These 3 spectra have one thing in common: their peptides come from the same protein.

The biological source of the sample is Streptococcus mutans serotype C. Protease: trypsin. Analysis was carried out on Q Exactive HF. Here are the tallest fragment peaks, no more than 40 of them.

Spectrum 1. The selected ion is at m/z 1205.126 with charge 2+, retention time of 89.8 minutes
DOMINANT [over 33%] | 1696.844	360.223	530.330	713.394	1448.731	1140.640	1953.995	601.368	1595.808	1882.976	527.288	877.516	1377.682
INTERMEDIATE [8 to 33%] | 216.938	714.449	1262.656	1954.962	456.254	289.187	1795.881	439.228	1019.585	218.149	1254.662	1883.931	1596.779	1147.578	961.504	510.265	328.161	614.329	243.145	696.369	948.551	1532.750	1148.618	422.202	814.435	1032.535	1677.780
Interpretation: KNNVASVTFADNEAAYLAGIAAAK (prob. 99%)
Peak labels: 218.149 y2; 289.187 y3; 360.223 y4; 530.330 y6; 601.368 y7; 714.449 y8; 877.516 y9; 948.551 y10; 1019.585 y11; 1148.618 y12; 1262.656 y13; 1377.682 y14; 1448.731 y15; 1595.808 y16; 1696.844 y17; 1882.976 y19; 1953.995 y20; 243.145 b2; 456.254 b4; 527.288 b5; 614.329 b6; 713.394 b7; 814.435 b8; 961.504 b9; 1032.535 b10; 1147.578 b11; 1532.750 b15; 439.228 b4-NH3; 510.265 b5-NH3; 696.369 b7-NH3; 1677.780 b16-H2O; 328.161 internal NNV

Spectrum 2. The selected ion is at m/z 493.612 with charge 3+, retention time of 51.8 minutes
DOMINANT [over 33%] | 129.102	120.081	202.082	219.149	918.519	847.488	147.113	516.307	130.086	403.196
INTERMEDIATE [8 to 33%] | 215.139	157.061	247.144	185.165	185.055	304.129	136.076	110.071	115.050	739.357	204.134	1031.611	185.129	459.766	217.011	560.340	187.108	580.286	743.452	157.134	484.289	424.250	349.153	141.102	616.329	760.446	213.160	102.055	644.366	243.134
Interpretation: SNFVLASSLKEVGK (prob. 99%)
Peak labels: 147.113 y1; 204.134 y2; 560.340 y5; 847.488 y8; 424.250 y8²⁺; 918.519 y9; 459.766 y9²⁺; 1031.611 y10; 516.307 y10²⁺; 202.082 b2; 349.153 b3; 129.102 y1-H2O; 130.086 y1-NH3; 187.108 y2-NH3; 185.055 b2-NH3; 157.134 internal LA-CO; 185.129 internal LA; 185.165 internal VL-CO; 213.160 internal VL; 219.149 internal FV-CO; 247.144 internal FV; 102.055 immonium E; 120.081 immonium F

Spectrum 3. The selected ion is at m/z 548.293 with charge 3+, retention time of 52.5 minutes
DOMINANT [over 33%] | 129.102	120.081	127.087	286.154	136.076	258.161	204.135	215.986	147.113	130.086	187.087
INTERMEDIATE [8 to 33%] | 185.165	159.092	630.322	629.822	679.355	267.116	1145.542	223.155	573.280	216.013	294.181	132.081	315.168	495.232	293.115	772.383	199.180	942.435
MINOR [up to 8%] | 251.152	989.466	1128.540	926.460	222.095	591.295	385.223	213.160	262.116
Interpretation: VWVIGVDRDQAAEGK (prob. 90%)
Peak labels: 147.113 y1; 204.135 y2; 989.466 y9; 495.232 y9²⁺; 1145.542 y11; 573.280 y11²⁺; 629.822 y12²⁺; 679.355 y13²⁺; 772.383 y14²⁺; 286.154 b2; 385.223 b3; 129.102 y1-H2O; 130.086 y1-NH3; 315.168 y3-H2O; 1128.540 y11-NH3; 258.161 a2; 185.165 internal VI-CO; 213.160 internal VI; 159.092 immonium W; 630.322 y12²⁺ isotope

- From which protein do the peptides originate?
  BMP family protein (lpp, Q4U3W7).

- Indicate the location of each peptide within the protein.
  KNNVASVTFADNEAAYLAGIAAAK (134-157), VWVIGVDRDQAAEGK (252-266), SNFVLASSLKEVGK (275-288).

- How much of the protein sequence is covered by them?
  53 out of 349 residues (15%).